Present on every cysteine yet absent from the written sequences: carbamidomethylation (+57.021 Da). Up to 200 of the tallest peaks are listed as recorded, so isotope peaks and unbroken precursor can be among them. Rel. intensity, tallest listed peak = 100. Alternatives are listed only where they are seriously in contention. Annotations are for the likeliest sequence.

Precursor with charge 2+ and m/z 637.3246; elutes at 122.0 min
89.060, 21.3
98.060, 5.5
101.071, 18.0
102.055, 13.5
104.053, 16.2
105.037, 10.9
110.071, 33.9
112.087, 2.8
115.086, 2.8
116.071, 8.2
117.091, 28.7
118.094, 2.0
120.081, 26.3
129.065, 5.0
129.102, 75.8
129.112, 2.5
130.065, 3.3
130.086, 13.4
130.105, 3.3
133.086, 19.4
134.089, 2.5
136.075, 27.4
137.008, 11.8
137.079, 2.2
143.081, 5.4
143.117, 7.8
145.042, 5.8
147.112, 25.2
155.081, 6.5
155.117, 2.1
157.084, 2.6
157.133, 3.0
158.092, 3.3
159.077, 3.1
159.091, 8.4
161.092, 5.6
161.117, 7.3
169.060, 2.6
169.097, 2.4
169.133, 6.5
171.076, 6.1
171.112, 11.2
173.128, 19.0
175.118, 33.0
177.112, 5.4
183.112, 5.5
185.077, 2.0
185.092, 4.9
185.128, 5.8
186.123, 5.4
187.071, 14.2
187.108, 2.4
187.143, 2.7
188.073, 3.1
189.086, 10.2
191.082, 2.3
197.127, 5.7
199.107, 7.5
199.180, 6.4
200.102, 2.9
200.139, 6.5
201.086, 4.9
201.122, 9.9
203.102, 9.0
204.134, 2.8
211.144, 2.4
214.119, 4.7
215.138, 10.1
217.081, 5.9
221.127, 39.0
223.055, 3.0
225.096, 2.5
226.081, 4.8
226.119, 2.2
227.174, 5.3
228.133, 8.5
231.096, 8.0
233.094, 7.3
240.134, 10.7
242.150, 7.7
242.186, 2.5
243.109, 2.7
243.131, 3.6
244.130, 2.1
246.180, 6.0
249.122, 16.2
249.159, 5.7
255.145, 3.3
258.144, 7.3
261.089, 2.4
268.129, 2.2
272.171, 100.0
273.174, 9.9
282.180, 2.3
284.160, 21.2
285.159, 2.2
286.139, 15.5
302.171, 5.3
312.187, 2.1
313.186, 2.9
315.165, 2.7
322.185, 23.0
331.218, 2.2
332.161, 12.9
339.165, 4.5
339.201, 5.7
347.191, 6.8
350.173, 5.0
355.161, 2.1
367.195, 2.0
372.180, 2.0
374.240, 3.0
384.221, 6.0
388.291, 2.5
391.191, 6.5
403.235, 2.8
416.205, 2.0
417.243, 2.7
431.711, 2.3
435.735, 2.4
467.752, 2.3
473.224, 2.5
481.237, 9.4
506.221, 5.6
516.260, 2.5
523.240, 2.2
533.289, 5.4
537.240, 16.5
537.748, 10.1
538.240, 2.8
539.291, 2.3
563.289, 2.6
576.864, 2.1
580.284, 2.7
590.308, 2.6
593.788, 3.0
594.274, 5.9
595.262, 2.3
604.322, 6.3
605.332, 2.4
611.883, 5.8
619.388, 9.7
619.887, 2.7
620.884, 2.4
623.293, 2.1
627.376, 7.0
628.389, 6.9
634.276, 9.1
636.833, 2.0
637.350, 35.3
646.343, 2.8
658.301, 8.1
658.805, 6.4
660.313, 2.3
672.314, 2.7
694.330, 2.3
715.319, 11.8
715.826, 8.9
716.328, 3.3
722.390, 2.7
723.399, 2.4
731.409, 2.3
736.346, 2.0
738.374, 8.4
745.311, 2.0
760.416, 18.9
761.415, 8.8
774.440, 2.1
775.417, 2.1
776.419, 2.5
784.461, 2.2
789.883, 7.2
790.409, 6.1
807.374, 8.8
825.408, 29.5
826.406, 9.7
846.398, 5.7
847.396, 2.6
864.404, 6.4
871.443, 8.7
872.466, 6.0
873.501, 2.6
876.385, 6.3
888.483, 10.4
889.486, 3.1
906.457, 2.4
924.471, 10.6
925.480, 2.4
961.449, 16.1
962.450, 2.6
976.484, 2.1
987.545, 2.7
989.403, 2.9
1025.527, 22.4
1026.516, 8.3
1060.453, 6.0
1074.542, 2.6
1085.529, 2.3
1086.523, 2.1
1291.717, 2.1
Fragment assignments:
- y_1, 175.118
- y_2, 322.185
- y_6, 738.374
- y_7, 825.408
- y_8, 924.471
- y_9, 1025.527
- b_2, 249.122
- b_3, 350.173
- b_6, 623.293
- y_1-NH3, 158.092
- y_8-H2O, 906.457
- b_3-H2O, 332.161
- a_2, 221.127
- imm(R-NH3), 112.087
- imm(F), 120.081
- imm(R), 129.112
- y_7 13C, 826.406
- y_8 13C, 925.480
Matches: {"TFTVSSTLDFR": "near certain, 99%"}
Formula: C57H88N14O19; Theoretical neutral mass: 1272.6350 Da; Precursor mass error: -0.3 ppm; Backbone bonds with an ion: 7 of 10

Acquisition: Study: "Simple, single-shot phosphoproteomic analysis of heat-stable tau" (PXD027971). The study covers Macaca mulatta and Rattus norvegicus. Heat-stable (boiled, high salt, beta-mercaptoethanol) brain lysate; DTT or TCEP reduction, iodoacetamide alkylation, trypsin digestion, C18 desalting; total or TiO2-enriched phosphopeptides; nanoAcquity C18 140 min gradient, Q Exactive Plus, top-20 DDA HCD. The sample: material: dorsolateral prefrontal cortex; time: 28.6 years of age; age group: aged; extract: heat-stable fraction, total lysate (unenriched). Protease used: trypsin.